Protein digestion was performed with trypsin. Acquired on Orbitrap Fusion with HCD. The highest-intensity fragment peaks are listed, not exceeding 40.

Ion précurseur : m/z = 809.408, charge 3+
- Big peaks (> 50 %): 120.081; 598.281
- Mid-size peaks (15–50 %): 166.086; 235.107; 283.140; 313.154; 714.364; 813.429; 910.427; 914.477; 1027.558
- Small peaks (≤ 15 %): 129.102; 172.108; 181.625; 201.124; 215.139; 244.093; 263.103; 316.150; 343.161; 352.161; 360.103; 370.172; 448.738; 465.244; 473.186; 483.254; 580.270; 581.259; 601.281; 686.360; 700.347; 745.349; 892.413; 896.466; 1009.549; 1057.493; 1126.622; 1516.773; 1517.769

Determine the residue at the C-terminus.
Phenylalanine [F].

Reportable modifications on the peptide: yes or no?
None.

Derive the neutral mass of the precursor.
2425.202 Da; that is (m/z − 1.00728) times 3.

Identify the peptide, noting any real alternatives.
IKDEDIVTLVDQFPGQSIDFF
Estimated confidence: firm, 99%
Also possible: nothing close

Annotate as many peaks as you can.
120.081 is immonium F, 598.281 is internal PGQSID, 166.086 is y1, 283.140 is internal PGQ, 235.107 is internal DF-CO, 910.427 is y8, 313.154 is y2, 914.477 is b8, 1027.558 is b9, 813.429 is b7, 714.364 is b6, 896.466 is b8-H2O, 601.281 is b5, 370.172 is internal PGQS, 263.103 is internal DF, 244.093 is internal DQ, 1126.622 is b10, 1517.769 is b13 isotope, 360.103 is internal DED, 473.186 is internal DEDI, 316.150 is internal SID, 1516.773 is b13, 1009.549 is b9-H2O, 215.139 is internal TL, 343.161 is internal VDQ, 448.738 is b8-H2O++, 892.413 is y8-H2O, 483.254 is internal PGQSI, 201.124 is internal VT, 1057.493 is y9

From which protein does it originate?
Ribulose bisphosphate carboxylase/oxygenase activase, chloroplastic (RCA, P10896), residues 325 to 345 (not unique: other genes encoding it, 1).

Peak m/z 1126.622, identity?
The identity of the m/z 1126.622 peak is b10: the first 10 residues (IKDEDIVTLV), charge 1+.

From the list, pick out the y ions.
y1, y2, y8 and y9.

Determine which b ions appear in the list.
b5, b6, b7, b8, b9, b10 and b13.